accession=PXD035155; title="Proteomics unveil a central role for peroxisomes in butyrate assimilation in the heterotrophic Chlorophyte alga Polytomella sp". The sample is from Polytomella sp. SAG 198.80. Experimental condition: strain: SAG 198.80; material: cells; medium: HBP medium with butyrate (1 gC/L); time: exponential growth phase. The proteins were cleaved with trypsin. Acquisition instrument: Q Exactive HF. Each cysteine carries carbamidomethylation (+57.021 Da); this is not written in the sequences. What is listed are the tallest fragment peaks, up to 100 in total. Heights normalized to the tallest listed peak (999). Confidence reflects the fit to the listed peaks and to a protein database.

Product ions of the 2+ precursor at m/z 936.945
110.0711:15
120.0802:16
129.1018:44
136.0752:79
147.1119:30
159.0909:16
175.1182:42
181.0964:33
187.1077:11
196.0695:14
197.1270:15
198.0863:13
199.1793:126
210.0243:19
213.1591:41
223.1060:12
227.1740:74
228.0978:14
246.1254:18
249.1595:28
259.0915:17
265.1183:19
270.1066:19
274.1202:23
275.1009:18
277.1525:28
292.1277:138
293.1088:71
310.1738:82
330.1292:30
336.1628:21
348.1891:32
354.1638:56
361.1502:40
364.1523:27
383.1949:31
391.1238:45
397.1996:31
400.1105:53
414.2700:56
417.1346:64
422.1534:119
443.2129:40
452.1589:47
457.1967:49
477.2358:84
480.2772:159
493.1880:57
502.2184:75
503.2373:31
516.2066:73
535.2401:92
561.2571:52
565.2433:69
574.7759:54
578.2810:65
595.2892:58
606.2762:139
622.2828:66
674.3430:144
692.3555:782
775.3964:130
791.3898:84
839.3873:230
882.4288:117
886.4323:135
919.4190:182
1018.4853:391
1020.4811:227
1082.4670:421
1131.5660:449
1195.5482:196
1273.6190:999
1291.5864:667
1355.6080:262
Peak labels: 147.1119 y1+ +K, 310.1738 y2+ +Y, 480.2772 y4+ +GL, 692.3555 y6+ +PD, 839.3873 y7+ +M(+15.99), 1082.4670 y9+ +NE, 1195.5482 y10+ +L, 227.1740 b2+ +II, 129.1018 y1-H2O+, 578.2810 y5-NH3+, 674.3430 y6-H2O+, 775.3964 y7-CH4SO+, 1131.5660 y10-CH4SO+, 1291.5864 y11-CH4SO+, 199.1793 a2+, 270.1066 int(PDG), 391.1238 int(NEM(+15.99)), 452.1589 int(YQC), 565.2433 int(IYQC), 136.0752 Y immonium
Call: IIYQCLNEM(+15.99)PDGLYK
P(correct): 99%
Molecular formula: C83H129N19O26S2
Calculated mass: 1871.8798 Da
Matched intensity: 46%
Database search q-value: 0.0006
Precursor neutral mass: 1871.875 Da
Order not fixed by the main ion series: Y3-C5, N7-E8, P10-D11, G12-L13